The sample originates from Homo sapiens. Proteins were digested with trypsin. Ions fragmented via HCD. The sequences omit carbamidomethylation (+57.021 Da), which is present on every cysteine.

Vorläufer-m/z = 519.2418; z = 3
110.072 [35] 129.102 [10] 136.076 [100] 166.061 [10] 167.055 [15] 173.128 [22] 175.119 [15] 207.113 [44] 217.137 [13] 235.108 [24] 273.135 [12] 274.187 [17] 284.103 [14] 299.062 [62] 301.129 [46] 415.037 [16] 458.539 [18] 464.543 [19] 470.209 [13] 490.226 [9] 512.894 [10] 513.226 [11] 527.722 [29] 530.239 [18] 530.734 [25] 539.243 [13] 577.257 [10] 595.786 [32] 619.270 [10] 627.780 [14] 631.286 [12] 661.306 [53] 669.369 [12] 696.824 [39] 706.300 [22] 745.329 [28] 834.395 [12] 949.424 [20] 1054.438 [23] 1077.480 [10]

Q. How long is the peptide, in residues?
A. Its length is 13 residues.

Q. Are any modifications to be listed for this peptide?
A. No, none.

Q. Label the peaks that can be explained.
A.
immonium Y	136.08
y11^2	661.31
y5-H2O^2	301.13
a2	207.11
y12^2	696.82
y10^2	595.79
y9-NH3^2	530.73
b2	235.11
y6	706.30
y8	949.42
y9-H2O^2	530.24
y1	175.12
y9^2	539.24
y7	834.40
y5	619.27
y9	1077.48
y4	490.23

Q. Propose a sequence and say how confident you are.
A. {"YAMLQDKSEEGER": 0.99}